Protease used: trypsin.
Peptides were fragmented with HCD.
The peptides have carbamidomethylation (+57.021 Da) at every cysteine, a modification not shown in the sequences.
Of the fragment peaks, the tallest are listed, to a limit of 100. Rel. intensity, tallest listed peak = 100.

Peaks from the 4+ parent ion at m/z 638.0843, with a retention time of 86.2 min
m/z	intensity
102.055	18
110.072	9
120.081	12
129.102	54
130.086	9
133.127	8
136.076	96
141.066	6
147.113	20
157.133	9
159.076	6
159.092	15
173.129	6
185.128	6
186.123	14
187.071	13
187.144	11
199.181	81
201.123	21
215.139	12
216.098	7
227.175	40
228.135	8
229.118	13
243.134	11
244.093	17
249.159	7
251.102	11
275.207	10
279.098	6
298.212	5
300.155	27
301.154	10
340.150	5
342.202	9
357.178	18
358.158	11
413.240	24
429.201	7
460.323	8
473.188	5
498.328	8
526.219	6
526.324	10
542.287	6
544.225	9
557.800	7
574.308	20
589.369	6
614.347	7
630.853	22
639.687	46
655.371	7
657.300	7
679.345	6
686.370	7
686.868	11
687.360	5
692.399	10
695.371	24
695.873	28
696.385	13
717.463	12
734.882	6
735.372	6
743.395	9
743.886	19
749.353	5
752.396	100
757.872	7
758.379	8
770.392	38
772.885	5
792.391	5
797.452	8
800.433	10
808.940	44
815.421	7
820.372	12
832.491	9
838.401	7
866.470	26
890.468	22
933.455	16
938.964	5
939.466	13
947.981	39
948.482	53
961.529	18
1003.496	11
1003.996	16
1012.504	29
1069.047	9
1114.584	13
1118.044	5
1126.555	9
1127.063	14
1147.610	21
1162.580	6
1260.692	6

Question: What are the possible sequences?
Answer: ILADLEDYLNELWEDKEGKKK
Confidence: near certain, 99%

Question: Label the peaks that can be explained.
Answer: 102.055 (Imm-E) | 129.102 (y1-H2O+) | 130.086 (y1-NH3+) | 136.076 (Imm-Y) | 147.113 (y1+) | 157.133 (internal-LA-CO) | 159.076 (internal-AD-CO) | 159.092 (Imm-W) | 185.128 (internal-LA) | 186.123 (internal-GK) | 187.071 (internal-AD) | 199.181 (a2+) | 201.123 (internal-DL-CO) | 215.139 (internal-LE-CO) | 216.098 (internal-NE-CO) | 227.175 (b2+) | 228.135 (internal-LN) | 229.118 (internal-DL) | 243.134 (internal-LE) | 244.093 (internal-NE) | 251.102 (internal-DY-CO) | 275.207 (y2+) | 279.098 (internal-DY) | 298.212 (b3+) | 300.155 (internal-LAD) | 340.150 (internal-DLE-H2O) | 357.178 (internal-LNE) | 358.158 (internal-DLE) | 413.240 (b4+) | 429.201 (internal-ADLE) | 460.323 (y4+) | 473.188 (internal-DLED) | 498.328 (a5+) | 526.324 (b5+) | 574.308 (y9++) | 589.369 (y5+) | 630.853 (y10++) | 655.371 (b6+) | 686.370 (y11-H2O++) | 686.868 (y11-NH3++) | 695.371 (y11++) | 695.873 (y11++ 13C) | 717.463 (y6+) | 743.395 (y12-H2O++) | 743.886 (y12-NH3++) | 752.396 (y12++) | 770.392 (b7+) | 800.433 (y13-NH3++) | 808.940 (y13++) | 832.491 (y7+) | 890.468 (y14++) | 933.455 (b8+) | 938.964 (y15-H2O++) | 939.466 (y15-NH3++) | 947.981 (y15++) | 948.482 (y15++ 13C) | 961.529 (y8+) | 1003.496 (y16-H2O++) | 1003.996 (y16-NH3++) | 1012.504 (y16++) | 1069.047 (y17++) | 1118.044 (y18-NH3++) | 1126.555 (y18++) | 1127.063 (y18++ 13C) | 1147.610 (y9+) | 1260.692 (y10+)

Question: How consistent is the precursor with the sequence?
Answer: Against the calculated m/z of 638.0838, the error is +0.8 ppm.